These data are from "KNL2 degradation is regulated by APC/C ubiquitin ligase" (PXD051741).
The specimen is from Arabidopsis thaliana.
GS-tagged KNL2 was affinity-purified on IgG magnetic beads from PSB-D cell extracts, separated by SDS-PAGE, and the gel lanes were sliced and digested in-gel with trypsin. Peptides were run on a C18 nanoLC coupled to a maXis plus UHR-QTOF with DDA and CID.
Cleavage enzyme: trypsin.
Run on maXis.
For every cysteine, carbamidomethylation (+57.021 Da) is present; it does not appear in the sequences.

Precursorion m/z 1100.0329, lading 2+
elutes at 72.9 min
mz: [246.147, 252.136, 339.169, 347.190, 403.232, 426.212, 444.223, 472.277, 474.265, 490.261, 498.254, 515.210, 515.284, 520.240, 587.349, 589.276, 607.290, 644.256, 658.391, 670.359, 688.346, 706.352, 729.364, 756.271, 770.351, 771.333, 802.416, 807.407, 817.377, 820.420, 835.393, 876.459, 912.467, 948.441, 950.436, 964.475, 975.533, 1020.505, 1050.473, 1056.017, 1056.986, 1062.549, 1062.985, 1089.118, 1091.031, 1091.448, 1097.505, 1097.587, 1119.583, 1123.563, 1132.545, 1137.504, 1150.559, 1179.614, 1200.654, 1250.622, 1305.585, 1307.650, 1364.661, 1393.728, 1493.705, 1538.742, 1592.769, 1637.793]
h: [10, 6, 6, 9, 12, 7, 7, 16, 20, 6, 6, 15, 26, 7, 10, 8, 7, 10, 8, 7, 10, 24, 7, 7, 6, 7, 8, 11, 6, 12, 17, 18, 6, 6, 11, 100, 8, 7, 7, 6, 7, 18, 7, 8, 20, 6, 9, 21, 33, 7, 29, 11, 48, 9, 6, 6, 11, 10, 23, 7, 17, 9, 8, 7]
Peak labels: 403.232 (y4) | 474.265 (y5 +A) | 587.349 (y6 +I) | 658.391 (y7 +A) | 876.459 (y9 +SM) | 975.533 (y10 +V) | 1062.549 (y11 +S) | 1119.583 (y12 +G) | 1250.622 (y13 +M) | 1307.650 (y14 +G) | 1364.661 (y15 +G) | 1493.705 (y16 +E) | 1592.769 (y17 +V) | 444.223 (b4) | 607.290 (b5 +Y) | 706.352 (b6 +V) | 835.393 (b7 +E) | 1137.504 (b11) | 426.212 (b4-18) | 589.276 (b5-18) | 688.346 (b6-18) | 817.377 (b7-18) | 1305.585 (b13-18) | 807.407 (a7) | 1091.031 (parent-18^2)
Best candidate: GIWSYVEGGMGSVSMAIANAAK, almost certain, 99%
Matched intensity: 40% | Neutral mass: 2198.051 Da